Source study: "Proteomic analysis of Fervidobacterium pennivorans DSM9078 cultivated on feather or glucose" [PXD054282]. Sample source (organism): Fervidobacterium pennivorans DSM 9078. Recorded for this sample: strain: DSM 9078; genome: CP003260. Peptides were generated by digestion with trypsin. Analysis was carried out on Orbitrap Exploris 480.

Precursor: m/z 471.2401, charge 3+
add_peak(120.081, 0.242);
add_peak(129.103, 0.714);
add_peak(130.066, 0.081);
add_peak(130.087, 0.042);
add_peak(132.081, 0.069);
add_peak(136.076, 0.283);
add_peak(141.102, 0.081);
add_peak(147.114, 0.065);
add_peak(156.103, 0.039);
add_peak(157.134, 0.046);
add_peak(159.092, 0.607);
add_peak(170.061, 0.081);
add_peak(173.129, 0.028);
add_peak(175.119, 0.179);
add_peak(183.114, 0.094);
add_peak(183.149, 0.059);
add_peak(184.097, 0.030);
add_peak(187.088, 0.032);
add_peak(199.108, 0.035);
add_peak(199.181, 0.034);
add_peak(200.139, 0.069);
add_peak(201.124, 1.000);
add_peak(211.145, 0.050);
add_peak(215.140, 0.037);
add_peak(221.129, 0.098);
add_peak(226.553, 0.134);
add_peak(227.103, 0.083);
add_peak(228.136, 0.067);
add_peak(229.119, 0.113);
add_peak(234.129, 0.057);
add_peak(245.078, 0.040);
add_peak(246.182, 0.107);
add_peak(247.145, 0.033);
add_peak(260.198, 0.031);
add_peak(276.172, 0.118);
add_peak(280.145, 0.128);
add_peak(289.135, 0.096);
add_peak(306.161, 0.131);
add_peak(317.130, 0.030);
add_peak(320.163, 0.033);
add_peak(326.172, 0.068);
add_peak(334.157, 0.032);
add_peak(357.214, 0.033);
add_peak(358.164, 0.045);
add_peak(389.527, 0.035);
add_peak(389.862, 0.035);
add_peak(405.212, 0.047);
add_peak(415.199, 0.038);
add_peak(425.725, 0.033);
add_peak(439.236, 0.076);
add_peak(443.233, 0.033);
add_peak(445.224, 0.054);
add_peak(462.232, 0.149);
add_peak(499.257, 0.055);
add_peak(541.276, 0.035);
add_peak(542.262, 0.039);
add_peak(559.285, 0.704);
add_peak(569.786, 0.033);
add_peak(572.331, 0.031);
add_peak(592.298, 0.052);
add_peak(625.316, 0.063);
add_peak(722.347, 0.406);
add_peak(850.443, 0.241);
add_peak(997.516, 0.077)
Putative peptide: DLWFKYPGTER
Confidence in the match: 99%
Other candidates: none in contention
Calculated monoisotopic mass: 1410.6932 Da | Precursor error: +3.7 ppm | Precursor neutral mass: 1410.698 Da | Order taken from the database: D1-L2, T9-E10
Fragment matches: 120.081 = imm F, 136.076 = imm Y, 159.092 = imm W, 175.119 = y1, 201.124 = a2, 229.119 = b2, 276.172 = int(FK), 280.145 = y5²⁺, 306.161 = int(WF-CO), 334.157 = int(WF), 405.212 = y3, 415.199 = b3, 425.725 = y7²⁺, 439.236 = int(FKY), 462.232 = y4, 499.257 = y8²⁺, 541.276 = y5-H2O, 542.262 = y5-NH3, 559.285 = y5, 592.298 = y9²⁺, 625.316 = int(WFKY), 722.347 = y6, 850.443 = y7, 997.516 = y8